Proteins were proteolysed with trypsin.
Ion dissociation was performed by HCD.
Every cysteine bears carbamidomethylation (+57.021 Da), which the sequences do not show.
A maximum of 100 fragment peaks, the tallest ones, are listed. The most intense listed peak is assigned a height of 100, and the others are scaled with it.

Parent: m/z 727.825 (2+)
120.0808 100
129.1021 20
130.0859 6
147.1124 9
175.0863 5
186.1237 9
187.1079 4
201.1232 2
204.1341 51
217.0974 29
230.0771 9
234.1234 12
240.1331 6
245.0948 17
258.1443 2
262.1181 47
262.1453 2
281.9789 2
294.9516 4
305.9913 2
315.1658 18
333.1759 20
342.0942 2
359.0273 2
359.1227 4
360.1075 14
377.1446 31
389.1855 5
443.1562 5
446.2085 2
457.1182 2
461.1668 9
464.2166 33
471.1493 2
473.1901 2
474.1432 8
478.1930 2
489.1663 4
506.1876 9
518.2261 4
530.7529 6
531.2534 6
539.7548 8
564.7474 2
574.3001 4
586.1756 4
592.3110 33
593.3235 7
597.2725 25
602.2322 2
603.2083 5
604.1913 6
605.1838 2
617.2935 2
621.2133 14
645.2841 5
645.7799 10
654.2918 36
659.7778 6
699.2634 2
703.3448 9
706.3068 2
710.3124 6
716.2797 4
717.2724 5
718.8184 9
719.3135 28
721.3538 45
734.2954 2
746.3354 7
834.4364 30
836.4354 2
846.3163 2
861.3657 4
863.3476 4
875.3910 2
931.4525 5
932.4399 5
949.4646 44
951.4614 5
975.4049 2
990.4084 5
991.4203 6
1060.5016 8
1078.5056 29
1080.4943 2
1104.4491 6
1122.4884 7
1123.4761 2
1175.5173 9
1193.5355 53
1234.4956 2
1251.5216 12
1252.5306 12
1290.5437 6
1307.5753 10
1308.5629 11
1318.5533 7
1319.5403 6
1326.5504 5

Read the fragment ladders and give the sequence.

The neutral mass calculated from the precursor m/z 727.825 and charge 2+ is 1453.635 Da.

With water plus a proton (19.018) as the starting point, the y ladder from the C-terminus reads:
y1 147.1124: +128.0946 = K
y2 204.1341: +57.0217 = G
y3 333.1759: +129.0418 = E
y4 464.2166: +131.0407 = M
y5 592.3110: +128.0944 = K
y6 721.3538: +129.0428 = E
y7 834.4364: +113.0826 = L/I
y8 949.4646: +115.0282 = D
y9 1078.5056: +129.0410 = E
y10 1193.5355: +115.0299 = D
y11 1307.5753: +114.0398 = N
Taking the last y ion from MH+ leaves 147.07 = F

Stepping through the b ions from the N-terminus, beginning from a proton (1.007):
b2 262.1181: +261.1108 = a gap that may be F + N (this step gives no order)
b3 377.1446: +115.0265 = D
b4 506.1876: +129.0430 = E
b5 621.2133: +115.0257 = D
b6 734.2954: +113.0821 = L/I
b7 863.3476: +129.0522 = E
b? 1251.5216: +388.1740 = an open gap
MH+ less water exceeds the last b ion by 185.11, corresponding to a gap that may be G + K (this step gives no order)

Calculated mass 1453.640 Da; matched peptide FNDEDIEKMEGK. The masses do not tell L from I, so that choice is not read from the ladders.

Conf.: firm
What each peak is: 147.1124: y1; 204.1341: y2; 333.1759: y3; 464.2166: y4; 592.3110: y5; 721.3538: y6; 834.4364: y7; 949.4646: y8; 1078.5056: y9; 539.7548: y9++; 1193.5355: y10; 597.2725: y10++; 1307.5753: y11; 654.2918: y11++; 262.1181: b2; 377.1446: b3; 506.1876: b4; 621.2133: b5; 734.2954: b6; 863.3476: b7; 1251.5216: b10; 129.1021: y1-H2O; 130.0859: y1-NH3; 186.1237: y2-H2O; 187.1079: y2-NH3; 315.1658: y3-H2O; 446.2085: y4-H2O; 574.3001: y5-H2O; 703.3448: y6-H2O; 931.4525: y8-H2O; 932.4399: y8-NH3; 1060.5016: y9-H2O; 530.7529: y9-H2O++; 1175.5173: y10-H2O; 645.2841: y11-H2O++; 245.0948: b2-NH3; 603.2083: b5-H2O; 604.1913: b5-NH3; 717.2724: b6-NH3; 846.3163: b7-NH3; 1234.4956: b10-NH3; 234.1234: a2; 478.1930: a4; 706.3068: a6; 718.8184: precursor-H2O++; 719.3135: precursor-NH3++; 230.0771: int. ND; 240.1331: int. EK-H2O; 258.1443: int. EK; 389.1855: int. EKM; 473.1901: int. DEDI; 474.1432: int. NDED; 518.2261: int. EKME; 120.0808: imm F; 531.2534: y9-H2O++ 13C; 1252.5306: b10 13C